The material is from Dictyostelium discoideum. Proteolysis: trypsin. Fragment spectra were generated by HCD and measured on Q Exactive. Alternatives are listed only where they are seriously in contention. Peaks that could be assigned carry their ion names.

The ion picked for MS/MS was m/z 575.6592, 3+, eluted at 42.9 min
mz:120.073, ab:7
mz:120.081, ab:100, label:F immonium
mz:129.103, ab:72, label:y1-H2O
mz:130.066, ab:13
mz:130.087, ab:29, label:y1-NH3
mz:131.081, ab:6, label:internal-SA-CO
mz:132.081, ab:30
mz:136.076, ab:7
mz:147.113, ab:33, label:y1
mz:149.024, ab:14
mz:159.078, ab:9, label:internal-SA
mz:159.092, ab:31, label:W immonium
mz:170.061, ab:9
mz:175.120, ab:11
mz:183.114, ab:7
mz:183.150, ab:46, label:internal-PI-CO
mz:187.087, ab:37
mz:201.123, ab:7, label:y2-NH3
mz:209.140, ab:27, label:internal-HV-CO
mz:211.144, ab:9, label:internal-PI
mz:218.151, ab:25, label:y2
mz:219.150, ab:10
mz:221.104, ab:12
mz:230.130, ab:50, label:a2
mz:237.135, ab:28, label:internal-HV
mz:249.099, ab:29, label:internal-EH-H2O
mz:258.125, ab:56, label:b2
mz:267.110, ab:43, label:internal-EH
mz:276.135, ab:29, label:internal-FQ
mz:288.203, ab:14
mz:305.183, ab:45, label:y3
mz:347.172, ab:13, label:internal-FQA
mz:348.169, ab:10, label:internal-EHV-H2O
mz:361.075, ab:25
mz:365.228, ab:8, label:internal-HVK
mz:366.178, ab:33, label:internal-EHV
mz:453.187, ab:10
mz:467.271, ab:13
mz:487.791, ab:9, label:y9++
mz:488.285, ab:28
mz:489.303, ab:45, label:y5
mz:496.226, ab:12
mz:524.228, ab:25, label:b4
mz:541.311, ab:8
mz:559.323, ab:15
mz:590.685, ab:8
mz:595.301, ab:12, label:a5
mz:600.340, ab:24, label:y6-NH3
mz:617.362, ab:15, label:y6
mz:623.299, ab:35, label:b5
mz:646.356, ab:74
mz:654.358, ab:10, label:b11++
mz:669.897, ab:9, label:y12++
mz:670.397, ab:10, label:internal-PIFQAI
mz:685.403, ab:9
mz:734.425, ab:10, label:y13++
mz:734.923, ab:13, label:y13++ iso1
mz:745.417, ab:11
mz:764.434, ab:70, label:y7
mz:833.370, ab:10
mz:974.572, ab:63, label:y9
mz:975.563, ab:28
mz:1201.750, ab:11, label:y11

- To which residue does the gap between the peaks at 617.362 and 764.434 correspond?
  Between the peaks lies a gap of 147.072, matching phenylalanine (F), for which the residue mass is 147.068.

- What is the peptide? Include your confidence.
  AWEHVKPIFQAISAK 99%

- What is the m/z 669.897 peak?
  The ion y12++ gives the peak at m/z 669.897; it corresponds to the last 12 residues (HVKPIFQAISAK), charge 2+.